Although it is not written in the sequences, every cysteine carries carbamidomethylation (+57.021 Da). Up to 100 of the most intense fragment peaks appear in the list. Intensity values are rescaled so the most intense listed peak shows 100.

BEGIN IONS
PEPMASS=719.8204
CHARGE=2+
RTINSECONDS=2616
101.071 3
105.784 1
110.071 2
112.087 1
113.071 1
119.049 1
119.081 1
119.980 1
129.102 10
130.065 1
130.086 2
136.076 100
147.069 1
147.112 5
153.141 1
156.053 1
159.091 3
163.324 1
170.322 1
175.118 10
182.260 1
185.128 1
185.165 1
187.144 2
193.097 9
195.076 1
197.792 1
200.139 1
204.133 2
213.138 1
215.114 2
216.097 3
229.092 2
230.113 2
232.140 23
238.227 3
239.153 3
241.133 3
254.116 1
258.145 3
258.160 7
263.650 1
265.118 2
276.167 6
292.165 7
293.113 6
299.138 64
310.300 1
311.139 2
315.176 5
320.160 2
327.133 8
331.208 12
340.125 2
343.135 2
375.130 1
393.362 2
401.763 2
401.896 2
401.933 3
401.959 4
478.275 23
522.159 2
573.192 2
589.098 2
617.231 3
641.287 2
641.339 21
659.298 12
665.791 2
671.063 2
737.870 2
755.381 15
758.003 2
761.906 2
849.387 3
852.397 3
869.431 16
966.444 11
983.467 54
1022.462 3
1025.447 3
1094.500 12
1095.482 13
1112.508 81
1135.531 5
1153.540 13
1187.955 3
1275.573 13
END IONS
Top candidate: YYENNNYFVGR (99%)
PTMs: none; Formula: C66H87N17O20; Calculated mass: 1437.6313 Da; Backbone bonds with an ion: 10 of 10; Order not shown by the fragments: none
Fragment matches: Y immonium at 136.076, y9 at 1112.508, a2 at 299.138, y8 at 983.467, y4 at 478.275, y2 at 232.140, y5 at 641.339, y7 at 869.431, y6 at 755.381, y9-NH3 at 1095.482, y10 at 1275.573, y9-H2O at 1094.500, y3 at 331.208, y8-NH3 at 966.444, y1 at 175.118, b2 at 327.133, internal YE at 293.113, y7-NH3 at 852.397, internal NNN at 343.135, y2-NH3 at 215.114, internal NN at 229.092, internal YF at 311.139, internal YE-CO at 265.118, R-NH3 immonium at 112.087

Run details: Biological source: Schistosoma mansoni. Recorded for this sample: material: esophageal fragment of adult worm; time: adult, 45 days after mouse infection. Digestion protease: trypsin. MS used: Q Exactive HF.